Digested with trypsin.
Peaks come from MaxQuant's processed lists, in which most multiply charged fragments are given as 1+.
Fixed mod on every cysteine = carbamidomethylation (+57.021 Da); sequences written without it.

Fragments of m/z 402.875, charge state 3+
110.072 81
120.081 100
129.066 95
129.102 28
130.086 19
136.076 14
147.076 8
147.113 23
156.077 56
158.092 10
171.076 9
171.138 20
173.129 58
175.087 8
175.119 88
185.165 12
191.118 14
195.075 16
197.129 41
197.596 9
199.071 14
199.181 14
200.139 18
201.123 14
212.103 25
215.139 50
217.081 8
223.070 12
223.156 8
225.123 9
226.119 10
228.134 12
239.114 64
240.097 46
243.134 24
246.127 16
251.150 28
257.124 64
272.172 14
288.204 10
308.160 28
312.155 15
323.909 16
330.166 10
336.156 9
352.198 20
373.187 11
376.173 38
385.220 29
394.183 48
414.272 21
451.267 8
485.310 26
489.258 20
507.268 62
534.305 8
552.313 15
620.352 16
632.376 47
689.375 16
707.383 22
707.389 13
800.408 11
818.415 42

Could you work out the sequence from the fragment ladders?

Precursor: m/z 402.875; charge: 3+; neutral mass: 1205.603 Da.

y series read C-terminus first; origin at water plus a proton (19.018):
y1 156.077: +137.059 = H
y2 257.124: +101.047 = T
y3 394.183: +137.059 = H
y4 507.268: +113.085 = L/I
y5 620.352: +113.084 = L/I
y6 707.383: +87.031 = S
What remains between the final y ion and the whole peptide (MH+)? 499.23 = residues not identified by this step

Result: [499.23]SLLHTH, incomplete where a mass is shown. I and L are not distinguished.

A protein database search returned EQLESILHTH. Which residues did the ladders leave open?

Gap 499.23 -> EQLE (499.228)
The whole peptide comes to 1205.604 Da, against 1205.603 measured.

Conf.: 0.99
What each peak is:
mz,ion
110.072,immonium H
129.066,y2^2
156.077,y1
197.596,y3^2
239.114,y2-18
240.097,b2-18
257.124,y2
312.155,LES-18 internal
330.166,LES internal
352.198,LHT internal
376.173,y3-18
394.183,y3
451.267,SILH internal
489.258,y4-18
507.268,y4
620.352,y5
689.375,y6-18
707.383,y6
818.415,y7-18